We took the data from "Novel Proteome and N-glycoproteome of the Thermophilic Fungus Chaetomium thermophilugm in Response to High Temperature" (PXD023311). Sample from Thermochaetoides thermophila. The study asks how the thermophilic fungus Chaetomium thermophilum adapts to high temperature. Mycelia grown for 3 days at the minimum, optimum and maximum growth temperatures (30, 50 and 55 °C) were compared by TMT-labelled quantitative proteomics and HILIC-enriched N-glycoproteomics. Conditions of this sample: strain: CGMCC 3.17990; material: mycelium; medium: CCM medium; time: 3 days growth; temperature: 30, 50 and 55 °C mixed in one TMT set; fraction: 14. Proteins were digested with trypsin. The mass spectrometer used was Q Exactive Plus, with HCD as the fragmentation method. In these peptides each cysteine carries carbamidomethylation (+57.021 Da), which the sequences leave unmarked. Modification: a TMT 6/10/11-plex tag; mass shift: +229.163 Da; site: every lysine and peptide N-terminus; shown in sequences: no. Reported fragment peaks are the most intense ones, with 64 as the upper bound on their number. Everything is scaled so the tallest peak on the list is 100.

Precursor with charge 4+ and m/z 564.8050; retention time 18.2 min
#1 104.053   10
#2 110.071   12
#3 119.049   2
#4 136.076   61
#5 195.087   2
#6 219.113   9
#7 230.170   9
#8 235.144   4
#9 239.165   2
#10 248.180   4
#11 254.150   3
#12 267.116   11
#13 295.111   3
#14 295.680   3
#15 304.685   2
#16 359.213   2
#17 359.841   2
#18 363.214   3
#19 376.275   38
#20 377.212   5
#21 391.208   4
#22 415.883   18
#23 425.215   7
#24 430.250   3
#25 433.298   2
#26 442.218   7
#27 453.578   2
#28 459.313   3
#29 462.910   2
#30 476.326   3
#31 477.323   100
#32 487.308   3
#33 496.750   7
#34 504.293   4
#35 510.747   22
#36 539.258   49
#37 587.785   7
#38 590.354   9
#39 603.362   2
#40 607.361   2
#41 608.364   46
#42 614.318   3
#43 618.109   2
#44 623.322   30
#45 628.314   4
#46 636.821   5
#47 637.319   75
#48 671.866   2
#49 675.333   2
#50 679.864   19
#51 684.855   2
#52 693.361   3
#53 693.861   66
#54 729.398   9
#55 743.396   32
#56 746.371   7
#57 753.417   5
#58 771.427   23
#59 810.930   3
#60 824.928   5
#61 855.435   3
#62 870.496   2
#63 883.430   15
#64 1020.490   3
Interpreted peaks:
477.323  y2
637.319  b11^2+
693.861  b12^2+
136.076  imm(Y)
539.258  b9^2+
608.364  y3
376.275  y1
743.396  b13^2+
771.427  y4
510.747  b8^2+
883.430  b7
110.071  imm(H)
267.116  int. YM-CO
104.053  imm(M)
230.170  cleaved tag
590.354  y8^2+
746.371  b6
587.785  b10^2+
425.215  b11^3+
442.218  b7^2+
753.417  y4-H2O
824.928  b14^2+
377.212  y4-H2O^2+
628.314  b11-H2O^2+
391.208  int. HGPV
295.680  y3-H2O^2+
430.250  b2
459.313  y2-H2O
855.435  a7
295.111  int. YM
1020.490  b8
254.150  int. GPV
239.165  y2^2+
684.855  b12-H2O^2+
304.685  y3^2+
675.333  b5
462.910  b12^3+
359.213  b1
195.087  int. HG
870.496  y5
359.841  b9^3+
Match: EAMGGAHHGPVLVYMTK - confident, 99%
Elemental formula: C95[13C]8H164N24[15N]2O26S2 | Monoisotopic mass: 2255.1961 Da | Precursor mass error: -2.3 ppm | Taxon: Chaetomium thermophilum | Order not shown by the fragments: M3-G5